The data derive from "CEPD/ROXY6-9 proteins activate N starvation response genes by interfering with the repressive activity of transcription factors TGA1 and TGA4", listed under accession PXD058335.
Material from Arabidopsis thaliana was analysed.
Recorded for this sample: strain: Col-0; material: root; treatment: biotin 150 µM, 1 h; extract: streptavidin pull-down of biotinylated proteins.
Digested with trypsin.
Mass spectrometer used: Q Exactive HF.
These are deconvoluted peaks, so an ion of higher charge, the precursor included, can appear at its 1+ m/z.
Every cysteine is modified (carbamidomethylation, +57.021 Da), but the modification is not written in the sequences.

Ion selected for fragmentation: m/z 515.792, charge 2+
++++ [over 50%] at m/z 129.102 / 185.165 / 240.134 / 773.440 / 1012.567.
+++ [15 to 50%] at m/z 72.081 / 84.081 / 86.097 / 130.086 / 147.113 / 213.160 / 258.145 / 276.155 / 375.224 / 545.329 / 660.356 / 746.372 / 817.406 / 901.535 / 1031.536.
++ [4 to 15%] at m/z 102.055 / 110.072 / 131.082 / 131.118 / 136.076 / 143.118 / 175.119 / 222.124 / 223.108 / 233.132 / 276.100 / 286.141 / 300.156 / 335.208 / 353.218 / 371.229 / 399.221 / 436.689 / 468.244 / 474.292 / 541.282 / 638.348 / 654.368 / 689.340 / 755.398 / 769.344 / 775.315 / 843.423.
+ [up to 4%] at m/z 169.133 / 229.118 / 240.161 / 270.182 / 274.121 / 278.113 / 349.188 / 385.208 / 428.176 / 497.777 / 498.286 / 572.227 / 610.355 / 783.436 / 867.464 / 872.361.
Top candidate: EKLDAVVEK
Confidence: 99%
Elemental formula: C45H79N11O16
Share of listed intensity explained: 57%
Neutral mass: 1029.569 Da
Assignments: 72.081 = imm(V); 84.081 = imm(K-NH3); 86.097 = imm(L/I); 102.055 = a1; 129.102 = y1-H2O; 130.086 = y1-NH3; 147.113 = y1; 229.118 = internal-LD; 240.134 = b2-H2O; 258.145 = b2; 270.182 = internal-AVV; 276.155 = y2; 286.141 = internal-DAV; 300.156 = internal-LDA; 353.218 = b3-H2O; 371.229 = b3; 375.224 = y3; 385.208 = internal-DAVV; 399.221 = internal-LDAV; 468.244 = b4-H2O; 474.292 = y4; 545.329 = y5; 638.348 = b6-H2O; 660.356 = y6; 773.440 = y7; 901.535 = y8